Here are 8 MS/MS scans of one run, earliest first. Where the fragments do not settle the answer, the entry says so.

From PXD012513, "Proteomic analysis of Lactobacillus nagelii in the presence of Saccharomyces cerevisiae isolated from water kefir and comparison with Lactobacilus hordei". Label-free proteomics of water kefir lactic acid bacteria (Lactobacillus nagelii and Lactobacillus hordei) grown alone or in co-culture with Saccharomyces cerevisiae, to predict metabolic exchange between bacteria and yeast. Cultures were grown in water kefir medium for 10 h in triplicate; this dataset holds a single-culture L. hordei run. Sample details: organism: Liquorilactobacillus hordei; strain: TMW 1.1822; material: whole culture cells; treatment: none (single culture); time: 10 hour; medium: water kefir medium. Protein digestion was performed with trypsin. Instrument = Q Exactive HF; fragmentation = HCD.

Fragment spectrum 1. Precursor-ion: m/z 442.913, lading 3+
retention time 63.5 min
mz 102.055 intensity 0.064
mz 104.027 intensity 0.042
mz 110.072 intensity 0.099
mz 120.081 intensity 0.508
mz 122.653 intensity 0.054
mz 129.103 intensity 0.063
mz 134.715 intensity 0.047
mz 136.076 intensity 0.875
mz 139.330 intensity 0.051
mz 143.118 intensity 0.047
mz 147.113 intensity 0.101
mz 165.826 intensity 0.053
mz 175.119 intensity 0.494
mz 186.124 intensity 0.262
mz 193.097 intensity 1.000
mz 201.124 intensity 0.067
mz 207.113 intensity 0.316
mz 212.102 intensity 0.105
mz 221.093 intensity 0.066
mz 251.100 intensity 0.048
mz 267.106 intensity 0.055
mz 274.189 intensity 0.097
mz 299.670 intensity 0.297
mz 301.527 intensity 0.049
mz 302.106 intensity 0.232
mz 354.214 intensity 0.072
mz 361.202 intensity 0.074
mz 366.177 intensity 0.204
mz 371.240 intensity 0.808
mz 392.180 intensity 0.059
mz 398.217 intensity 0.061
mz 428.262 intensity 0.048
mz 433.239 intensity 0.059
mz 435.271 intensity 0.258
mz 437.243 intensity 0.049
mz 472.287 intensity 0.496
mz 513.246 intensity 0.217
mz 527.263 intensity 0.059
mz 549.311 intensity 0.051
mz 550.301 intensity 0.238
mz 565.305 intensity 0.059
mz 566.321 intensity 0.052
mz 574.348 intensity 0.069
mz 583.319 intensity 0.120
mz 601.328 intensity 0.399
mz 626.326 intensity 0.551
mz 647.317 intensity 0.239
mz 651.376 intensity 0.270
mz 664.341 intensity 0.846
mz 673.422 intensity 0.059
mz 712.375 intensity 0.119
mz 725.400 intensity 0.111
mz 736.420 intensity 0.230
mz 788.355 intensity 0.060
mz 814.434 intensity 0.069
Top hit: VEHFLVETPVR as its M+1 isotope
Probability correct: 0.99
Chemical formula: C61H96N16O17; Explained intensity: 43%; Bonds covered: 9 of 10; Protein match: Helicase (BSQ49_02180, A0A3Q8CX32); Species: Liquorilactobacillus hordei
Labelled peaks:
mz 102.055 intensity 0.064 imm. E
mz 104.027 intensity 0.042 ?
mz 110.072 intensity 0.099 imm. H
mz 120.081 intensity 0.508 imm. F
mz 122.653 intensity 0.054 ?
mz 129.103 intensity 0.063 ?
mz 134.715 intensity 0.047 ?
mz 136.076 intensity 0.875 ?
mz 139.330 intensity 0.051 ?
mz 143.118 intensity 0.047 ?
mz 147.113 intensity 0.101 ?
mz 165.826 intensity 0.053 ?
mz 175.119 intensity 0.494 y1+
mz 186.124 intensity 0.262 y3++
mz 193.097 intensity 1.000 ?
mz 201.124 intensity 0.067 a2+
mz 207.113 intensity 0.316 ?
mz 212.102 intensity 0.105 ?
mz 221.093 intensity 0.066 ?
mz 251.100 intensity 0.048 ?
mz 267.106 intensity 0.055 ?
mz 274.189 intensity 0.097 y2+
mz 299.670 intensity 0.297 ?
mz 301.527 intensity 0.049 ?
mz 302.106 intensity 0.232 ?
mz 354.214 intensity 0.072 y3-NH3+
mz 361.202 intensity 0.074 ?
mz 366.177 intensity 0.204 b3+
mz 371.240 intensity 0.808 y3+
mz 392.180 intensity 0.059 ?
mz 398.217 intensity 0.061 HFL internal
mz 428.262 intensity 0.048 ?
mz 433.239 intensity 0.059 ?
mz 435.271 intensity 0.258 ?
mz 437.243 intensity 0.049 ?
mz 472.287 intensity 0.496 y4+
mz 513.246 intensity 0.217 b4+
mz 527.263 intensity 0.059 EHFL internal
mz 549.311 intensity 0.051 y9++
mz 550.301 intensity 0.238 ?
mz 565.305 intensity 0.059 ?
mz 566.321 intensity 0.052 ?
mz 574.348 intensity 0.069 ?
mz 583.319 intensity 0.120 y5-H2O+
mz 601.328 intensity 0.399 y5+
mz 626.326 intensity 0.551 b5+
mz 647.317 intensity 0.239 ?
mz 651.376 intensity 0.270 ?
mz 664.341 intensity 0.846 ?
mz 673.422 intensity 0.059 ?
mz 712.375 intensity 0.119 ?
mz 725.400 intensity 0.111 b6+
mz 736.420 intensity 0.230 ?
mz 788.355 intensity 0.060 ?
mz 814.434 intensity 0.069 ?

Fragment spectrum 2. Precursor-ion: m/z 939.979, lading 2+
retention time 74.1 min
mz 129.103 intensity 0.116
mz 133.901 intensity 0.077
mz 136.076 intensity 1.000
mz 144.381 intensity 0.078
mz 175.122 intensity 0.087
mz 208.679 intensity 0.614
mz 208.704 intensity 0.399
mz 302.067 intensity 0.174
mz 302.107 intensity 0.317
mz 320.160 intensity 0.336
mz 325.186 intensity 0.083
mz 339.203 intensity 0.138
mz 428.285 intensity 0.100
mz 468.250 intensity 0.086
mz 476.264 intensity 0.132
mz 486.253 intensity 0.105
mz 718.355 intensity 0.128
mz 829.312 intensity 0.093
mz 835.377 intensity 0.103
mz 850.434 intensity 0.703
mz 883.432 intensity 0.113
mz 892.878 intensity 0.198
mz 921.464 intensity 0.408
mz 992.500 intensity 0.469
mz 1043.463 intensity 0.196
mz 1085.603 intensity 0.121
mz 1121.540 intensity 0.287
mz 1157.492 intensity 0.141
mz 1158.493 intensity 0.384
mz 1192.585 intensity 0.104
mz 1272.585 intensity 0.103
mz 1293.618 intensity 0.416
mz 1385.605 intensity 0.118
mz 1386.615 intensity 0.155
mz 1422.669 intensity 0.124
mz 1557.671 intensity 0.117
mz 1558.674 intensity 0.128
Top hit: VGVSLETAEAAPDQYTVK as its M+1 isotope
Probability correct: 0.90
Chemical formula: C82H132N20O30; Explained intensity: 44%; Bonds covered: 7 of 17; Protein match: Glutathione reductase (BSQ50_11705, A0A3Q8CHZ5); Species: Liquorilactobacillus nagelii
Labelled peaks:
mz 129.103 intensity 0.116 a2+
mz 133.901 intensity 0.077 ?
mz 136.076 intensity 1.000 imm. Y
mz 144.381 intensity 0.078 ?
mz 175.122 intensity 0.087 ?
mz 208.679 intensity 0.614 ?
mz 208.704 intensity 0.399 ?
mz 302.067 intensity 0.174 ?
mz 302.107 intensity 0.317 ?
mz 320.160 intensity 0.336 ?
mz 325.186 intensity 0.083 b4-H2O+
mz 339.203 intensity 0.138 ?
mz 428.285 intensity 0.100 ?
mz 468.250 intensity 0.086 ?
mz 476.264 intensity 0.132 ?
mz 486.253 intensity 0.105 ?
mz 718.355 intensity 0.128 ?
mz 829.312 intensity 0.093 ?
mz 835.377 intensity 0.103 ?
mz 850.434 intensity 0.703 y7+
mz 883.432 intensity 0.113 ?
mz 892.878 intensity 0.198 ?
mz 921.464 intensity 0.408 y8+
mz 992.500 intensity 0.469 y9+
mz 1043.463 intensity 0.196 ?
mz 1085.603 intensity 0.121 ?
mz 1121.540 intensity 0.287 y10+
mz 1157.492 intensity 0.141 ?
mz 1158.493 intensity 0.384 ?
mz 1192.585 intensity 0.104 y11+
mz 1272.585 intensity 0.103 ?
mz 1293.618 intensity 0.416 y12+
mz 1385.605 intensity 0.118 ?
mz 1386.615 intensity 0.155 ?
mz 1422.669 intensity 0.124 y13+
mz 1557.671 intensity 0.117 ?
mz 1558.674 intensity 0.128 ?

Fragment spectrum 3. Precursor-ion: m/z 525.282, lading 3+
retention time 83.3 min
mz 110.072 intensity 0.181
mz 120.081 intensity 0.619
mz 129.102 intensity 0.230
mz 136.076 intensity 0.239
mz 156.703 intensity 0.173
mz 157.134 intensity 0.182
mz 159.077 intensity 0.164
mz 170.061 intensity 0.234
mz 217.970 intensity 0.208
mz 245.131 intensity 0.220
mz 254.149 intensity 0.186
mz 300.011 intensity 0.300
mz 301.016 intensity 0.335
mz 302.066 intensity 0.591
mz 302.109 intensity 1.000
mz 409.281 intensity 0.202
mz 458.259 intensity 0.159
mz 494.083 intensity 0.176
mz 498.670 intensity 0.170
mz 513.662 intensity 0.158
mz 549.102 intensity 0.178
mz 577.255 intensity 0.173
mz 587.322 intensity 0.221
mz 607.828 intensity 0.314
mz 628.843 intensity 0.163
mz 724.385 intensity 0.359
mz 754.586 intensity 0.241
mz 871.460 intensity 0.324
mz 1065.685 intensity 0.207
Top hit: GTLSPFVFHAINNR as its M+1 isotope
Probability correct: 0.90
Chemical formula: C72H109N21O19; Explained intensity: 30%; Bonds covered: 5 of 13; Protein match: Fructosamine deglycase (BSQ49_12390, A0A3Q8CL79); Species: Liquorilactobacillus hordei
Labelled peaks:
mz 110.072 intensity 0.181 imm. H
mz 120.081 intensity 0.619 imm. F
mz 129.102 intensity 0.230 ?
mz 136.076 intensity 0.239 ?
mz 156.703 intensity 0.173 ?
mz 157.134 intensity 0.182 ?
mz 159.077 intensity 0.164 b2+
mz 170.061 intensity 0.234 ?
mz 217.970 intensity 0.208 ?
mz 245.131 intensity 0.220 ?
mz 254.149 intensity 0.186 b3-H2O+
mz 300.011 intensity 0.300 ?
mz 301.016 intensity 0.335 ?
mz 302.066 intensity 0.591 ?
mz 302.109 intensity 1.000 ?
mz 409.281 intensity 0.202 ?
mz 458.259 intensity 0.159 ?
mz 494.083 intensity 0.176 ?
mz 498.670 intensity 0.170 ?
mz 513.662 intensity 0.158 ?
mz 549.102 intensity 0.178 ?
mz 577.255 intensity 0.173 ?
mz 587.322 intensity 0.221 y5+
mz 607.828 intensity 0.314 y10++
mz 628.843 intensity 0.163 ?
mz 724.385 intensity 0.359 y6+
mz 754.586 intensity 0.241 ?
mz 871.460 intensity 0.324 y7+
mz 1065.685 intensity 0.207 ?

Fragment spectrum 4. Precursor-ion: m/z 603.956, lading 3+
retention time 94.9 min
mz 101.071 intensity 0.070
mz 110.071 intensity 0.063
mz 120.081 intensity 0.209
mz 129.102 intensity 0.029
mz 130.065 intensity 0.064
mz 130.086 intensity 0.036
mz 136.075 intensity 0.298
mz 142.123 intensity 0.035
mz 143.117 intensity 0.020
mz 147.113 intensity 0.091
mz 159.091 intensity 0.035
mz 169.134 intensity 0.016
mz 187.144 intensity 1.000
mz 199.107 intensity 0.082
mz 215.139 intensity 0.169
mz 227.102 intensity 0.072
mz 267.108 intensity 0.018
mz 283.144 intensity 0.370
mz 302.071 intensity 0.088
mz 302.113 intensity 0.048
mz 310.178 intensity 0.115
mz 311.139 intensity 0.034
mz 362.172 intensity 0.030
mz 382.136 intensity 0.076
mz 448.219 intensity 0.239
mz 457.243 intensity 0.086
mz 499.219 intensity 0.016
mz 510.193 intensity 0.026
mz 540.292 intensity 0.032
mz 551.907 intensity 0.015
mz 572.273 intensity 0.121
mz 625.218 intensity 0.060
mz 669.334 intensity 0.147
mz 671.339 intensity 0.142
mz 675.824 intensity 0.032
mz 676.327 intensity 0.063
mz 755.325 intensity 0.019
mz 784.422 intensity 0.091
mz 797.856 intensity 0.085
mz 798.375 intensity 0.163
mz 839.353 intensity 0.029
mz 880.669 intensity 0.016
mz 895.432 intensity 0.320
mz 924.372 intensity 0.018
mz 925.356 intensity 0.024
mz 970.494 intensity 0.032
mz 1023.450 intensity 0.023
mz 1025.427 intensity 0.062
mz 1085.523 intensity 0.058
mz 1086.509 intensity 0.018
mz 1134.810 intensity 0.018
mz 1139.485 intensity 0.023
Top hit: TIDEHQDWLVDFYK as its M+1 isotope
Probability correct: 0.99
Chemical formula: C84H117N19O26; Explained intensity: 70%; Bonds covered: 10 of 13; Protein match: NTP pyrophosphohydrolase MazG-like domain-containing protein (BSQ49_05330, A0A3S6QPR6); Species: Liquorilactobacillus hordei
Labelled peaks:
mz 101.071 intensity 0.070 imm. Q
mz 110.071 intensity 0.063 imm. H
mz 120.081 intensity 0.209 imm. F
mz 129.102 intensity 0.029 y1-H2O+
mz 130.065 intensity 0.064 ?
mz 130.086 intensity 0.036 y1-NH3+
mz 136.075 intensity 0.298 imm. Y
mz 142.123 intensity 0.035 ?
mz 143.117 intensity 0.020 ?
mz 147.113 intensity 0.091 y1+
mz 159.091 intensity 0.035 imm. W
mz 169.134 intensity 0.016 ?
mz 187.144 intensity 1.000 a2+
mz 199.107 intensity 0.082 ?
mz 215.139 intensity 0.169 b2+
mz 227.102 intensity 0.072 ?
mz 267.108 intensity 0.018 EH internal
mz 283.144 intensity 0.370 FY-CO internal
mz 302.071 intensity 0.088 ?
mz 302.113 intensity 0.048 DW internal
mz 310.178 intensity 0.115 y2+
mz 311.139 intensity 0.034 FY internal
mz 362.172 intensity 0.030 VDF internal
mz 382.136 intensity 0.076 DEH internal
mz 448.219 intensity 0.239 ?
mz 457.243 intensity 0.086 y3+
mz 499.219 intensity 0.016 ?
mz 510.193 intensity 0.026 DEHQ internal
mz 540.292 intensity 0.032 ?
mz 551.907 intensity 0.015 ?
mz 572.273 intensity 0.121 y4+
mz 625.218 intensity 0.060 ?
mz 669.334 intensity 0.147 ?
mz 671.339 intensity 0.142 y5+
mz 675.824 intensity 0.032 y10++
mz 676.327 intensity 0.063 y10++ M+1
mz 755.325 intensity 0.019 ?
mz 784.422 intensity 0.091 y6+
mz 797.856 intensity 0.085 y12++
mz 798.375 intensity 0.163 ?
mz 839.353 intensity 0.029 b7+
mz 880.669 intensity 0.016 ?
mz 895.432 intensity 0.320 ?
mz 924.372 intensity 0.018 ?
mz 925.356 intensity 0.024 ?
mz 970.494 intensity 0.032 y7+
mz 1023.450 intensity 0.023 ?
mz 1025.427 intensity 0.062 b8+
mz 1085.523 intensity 0.058 y8+
mz 1086.509 intensity 0.018 ?
mz 1134.810 intensity 0.018 ?
mz 1139.485 intensity 0.023 ?

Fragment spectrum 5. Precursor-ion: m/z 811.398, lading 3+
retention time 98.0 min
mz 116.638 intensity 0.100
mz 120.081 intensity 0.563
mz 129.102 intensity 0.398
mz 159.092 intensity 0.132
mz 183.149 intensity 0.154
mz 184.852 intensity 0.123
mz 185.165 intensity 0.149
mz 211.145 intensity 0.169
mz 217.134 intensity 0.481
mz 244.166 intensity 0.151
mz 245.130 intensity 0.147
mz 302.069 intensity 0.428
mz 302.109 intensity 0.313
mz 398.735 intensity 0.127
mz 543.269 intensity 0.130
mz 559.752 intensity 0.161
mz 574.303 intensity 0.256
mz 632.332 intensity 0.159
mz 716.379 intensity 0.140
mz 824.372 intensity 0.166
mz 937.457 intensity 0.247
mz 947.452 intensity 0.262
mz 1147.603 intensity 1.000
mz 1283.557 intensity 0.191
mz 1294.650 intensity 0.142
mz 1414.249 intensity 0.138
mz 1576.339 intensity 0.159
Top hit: FPNGNEYDKAFPLLEEAYGQK as its M+2 isotope
Probability correct: 0.90
Chemical formula: C112H160N26O35; Explained intensity: 62%; Bonds covered: 5 of 20; Protein match: DUF917 domain-containing protein (BSQ49_05980, A0A3S6QP33); Species: Liquorilactobacillus hordei
Labelled peaks:
mz 116.638 intensity 0.100 ?
mz 120.081 intensity 0.563 imm. F
mz 129.102 intensity 0.398 y1-H2O+
mz 159.092 intensity 0.132 ?
mz 183.149 intensity 0.154 PL-CO internal
mz 184.852 intensity 0.123 ?
mz 185.165 intensity 0.149 ?
mz 211.145 intensity 0.169 PL internal
mz 217.134 intensity 0.481 a2+
mz 244.166 intensity 0.151 ?
mz 245.130 intensity 0.147 b2+
mz 302.069 intensity 0.428 ?
mz 302.109 intensity 0.313 ?
mz 398.735 intensity 0.127 ?
mz 543.269 intensity 0.130 ?
mz 559.752 intensity 0.161 b10-H2O++
mz 574.303 intensity 0.256 y10++
mz 632.332 intensity 0.159 ?
mz 716.379 intensity 0.140 ?
mz 824.372 intensity 0.166 y7+
mz 937.457 intensity 0.247 y8+
mz 947.452 intensity 0.262 ?
mz 1147.603 intensity 1.000 y10+
mz 1283.557 intensity 0.191 b11+
mz 1294.650 intensity 0.142 y11+
mz 1414.249 intensity 0.138 ?
mz 1576.339 intensity 0.159 ?

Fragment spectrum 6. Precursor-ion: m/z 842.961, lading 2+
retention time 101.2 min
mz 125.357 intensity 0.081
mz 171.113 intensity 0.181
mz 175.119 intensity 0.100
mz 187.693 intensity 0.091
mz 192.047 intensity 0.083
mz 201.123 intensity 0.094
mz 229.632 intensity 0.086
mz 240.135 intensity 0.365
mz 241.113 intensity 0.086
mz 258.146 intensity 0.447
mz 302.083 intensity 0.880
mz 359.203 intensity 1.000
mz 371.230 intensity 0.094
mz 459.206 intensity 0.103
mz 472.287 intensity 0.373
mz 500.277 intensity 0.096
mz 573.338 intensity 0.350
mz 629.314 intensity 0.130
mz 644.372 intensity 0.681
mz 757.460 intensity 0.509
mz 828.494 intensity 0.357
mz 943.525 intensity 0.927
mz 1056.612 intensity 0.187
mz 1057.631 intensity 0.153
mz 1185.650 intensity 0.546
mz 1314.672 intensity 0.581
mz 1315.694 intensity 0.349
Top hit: VASLEEIN[Deamidated]ALATLPSR
Probability correct: 0.99
Chemical formula: C73H125N19O26; Explained intensity: 73%; Bonds covered: 13 of 15; Protein match: Large ribosomal subunit protein uL10 (rplJ, A0A3Q8CLE1); Species: Liquorilactobacillus hordei
Labelled peaks:
mz 125.357 intensity 0.081 ?
mz 171.113 intensity 0.181 b2+
mz 175.119 intensity 0.100 y1+
mz 187.693 intensity 0.091 ?
mz 192.047 intensity 0.083 ?
mz 201.123 intensity 0.094 SL internal
mz 229.632 intensity 0.086 ?
mz 240.135 intensity 0.365 b3-H2O+
mz 241.113 intensity 0.086 ?
mz 258.146 intensity 0.447 b3+
mz 302.083 intensity 0.880 ?
mz 359.203 intensity 1.000 y3+
mz 371.230 intensity 0.094 b4+
mz 459.206 intensity 0.103 SLEE internal
mz 472.287 intensity 0.373 y4+
mz 500.277 intensity 0.096 b5+
mz 573.338 intensity 0.350 y5+
mz 629.314 intensity 0.130 b6+
mz 644.372 intensity 0.681 y6+
mz 757.460 intensity 0.509 y7+
mz 828.494 intensity 0.357 y8+
mz 943.525 intensity 0.927 y9+
mz 1056.612 intensity 0.187 y10+
mz 1057.631 intensity 0.153 ?
mz 1185.650 intensity 0.546 y11+
mz 1314.672 intensity 0.581 ?
mz 1315.694 intensity 0.349 ?

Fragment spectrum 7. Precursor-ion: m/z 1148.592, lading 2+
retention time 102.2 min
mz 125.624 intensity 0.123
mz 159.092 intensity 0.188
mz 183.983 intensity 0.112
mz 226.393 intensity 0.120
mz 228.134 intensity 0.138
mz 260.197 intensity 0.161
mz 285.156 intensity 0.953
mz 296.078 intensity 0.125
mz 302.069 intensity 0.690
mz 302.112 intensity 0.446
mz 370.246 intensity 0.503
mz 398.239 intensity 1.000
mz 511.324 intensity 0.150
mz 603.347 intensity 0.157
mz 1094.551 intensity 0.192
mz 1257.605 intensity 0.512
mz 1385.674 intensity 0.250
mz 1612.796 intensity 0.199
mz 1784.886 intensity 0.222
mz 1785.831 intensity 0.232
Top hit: GLNLIDGNLQYFDQTSGAQIK as its M+1 isotope
Probability correct: 0.80
Could also be: GLNLIDGN[Deamidated]LQYFDQTSGAQIK 0.10
Protein match: dextransucrase (BSQ49_11535, A0A3S6QRM1); Species: Liquorilactobacillus hordei
Labelled peaks (first sequence):
mz 125.624 intensity 0.123 ?
mz 159.092 intensity 0.188 ?
mz 183.983 intensity 0.112 ?
mz 226.393 intensity 0.120 ?
mz 228.134 intensity 0.138 LN internal
mz 260.197 intensity 0.161 y2+
mz 285.156 intensity 0.953 b3+
mz 296.078 intensity 0.125 ?
mz 302.069 intensity 0.690 ?
mz 302.112 intensity 0.446 ?
mz 370.246 intensity 0.503 y3-H2O+
mz 398.239 intensity 1.000 b4+
mz 511.324 intensity 0.150 b5+
mz 603.347 intensity 0.157 y6+
mz 1094.551 intensity 0.192 y10+
mz 1257.605 intensity 0.512 y11+
mz 1385.674 intensity 0.250 y12+
mz 1612.796 intensity 0.199 y14+
mz 1784.886 intensity 0.222 ?
mz 1785.831 intensity 0.232 ?

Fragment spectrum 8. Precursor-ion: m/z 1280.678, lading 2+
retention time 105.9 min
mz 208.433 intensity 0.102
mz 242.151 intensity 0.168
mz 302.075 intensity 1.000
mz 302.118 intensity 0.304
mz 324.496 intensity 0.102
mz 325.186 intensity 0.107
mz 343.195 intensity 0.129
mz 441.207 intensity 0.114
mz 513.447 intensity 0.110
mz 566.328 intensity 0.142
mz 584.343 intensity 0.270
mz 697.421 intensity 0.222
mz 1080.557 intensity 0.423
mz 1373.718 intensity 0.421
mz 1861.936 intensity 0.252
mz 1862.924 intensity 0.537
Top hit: IQITQIPYNNPPVPTNFTMTLR as its M+2 isotope
Probability correct: 0.55
Labelled peaks:
mz 208.433 intensity 0.102 ?
mz 242.151 intensity 0.168 b2+
mz 302.075 intensity 1.000 ?
mz 302.118 intensity 0.304 ?
mz 324.496 intensity 0.102 ?
mz 325.186 intensity 0.107 ?
mz 343.195 intensity 0.129 ?
mz 441.207 intensity 0.114 ?
mz 513.447 intensity 0.110 ?
mz 566.328 intensity 0.142 b5-H2O+
mz 584.343 intensity 0.270 b5+
mz 697.421 intensity 0.222 b6+
mz 1080.557 intensity 0.423 y9+
mz 1373.718 intensity 0.421 ?
mz 1861.936 intensity 0.252 y16+
mz 1862.924 intensity 0.537 y16+ M+1